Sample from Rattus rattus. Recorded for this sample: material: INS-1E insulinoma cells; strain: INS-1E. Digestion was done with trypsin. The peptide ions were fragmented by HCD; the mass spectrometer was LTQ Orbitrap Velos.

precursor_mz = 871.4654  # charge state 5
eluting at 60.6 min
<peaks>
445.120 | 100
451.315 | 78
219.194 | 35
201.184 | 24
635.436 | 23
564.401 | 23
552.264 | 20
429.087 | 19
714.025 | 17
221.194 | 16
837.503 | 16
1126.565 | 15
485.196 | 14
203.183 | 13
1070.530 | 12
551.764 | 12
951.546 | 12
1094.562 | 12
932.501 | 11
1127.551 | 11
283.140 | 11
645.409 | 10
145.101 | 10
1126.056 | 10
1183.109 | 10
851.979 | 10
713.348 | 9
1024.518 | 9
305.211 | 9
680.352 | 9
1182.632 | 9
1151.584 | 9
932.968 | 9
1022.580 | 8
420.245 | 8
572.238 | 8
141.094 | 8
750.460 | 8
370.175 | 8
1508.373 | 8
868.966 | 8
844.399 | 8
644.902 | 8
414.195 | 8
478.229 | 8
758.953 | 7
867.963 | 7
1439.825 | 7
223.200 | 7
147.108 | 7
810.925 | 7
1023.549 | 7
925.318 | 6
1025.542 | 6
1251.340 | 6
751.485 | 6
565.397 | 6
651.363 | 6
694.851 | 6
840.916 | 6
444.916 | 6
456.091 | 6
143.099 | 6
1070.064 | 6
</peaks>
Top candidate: (itraq8)-DM(ox)LM(ox)QFVTK(itraq8)ENC(cam)LILAVSPANSDLANSDALK(itraq8)
Certainty: 90%
Other contenders: nothing close
Modified residues: an iTRAQ 8-plex tag on the N-terminus, oxidation on M2, oxidation on M4, an iTRAQ 8-plex tag on K9, carbamidomethylation on C12 and an iTRAQ 8-plex tag on K31
Theoretical neutral mass: 4352.2834 Da
Mass error: +1.7 ppm
Share of listed intensity explained: 36%
Backbone bonds with an ion: 13 of 30
Protein match: Dynamin-1 (Dnm1, P21575)
Location: 158-188
Neutral mass: 4352.291 Da
Stretches of unproven order: M2-L3, M4-K9, N11-L13, L15-L24
Peak assignments: 451.315 is y1, 564.401 is y2, 635.436 is y3, 750.460 is y4, 837.503 is y5, 951.546 is y6, 1022.580 is y7, 420.245 is b1, 680.352 is b3, 867.963 is b9^2, 932.501 is b10^2, 1126.056 is b13^2, 1182.632 is b14^2, 283.140 is internal-PAN, 370.175 is internal-SPAN, 414.195 is internal-DLAN, 485.196 is internal-PANSD, 305.211 is whole tag, 565.397 is y2 M+1, 1126.565 is b13^2 M+1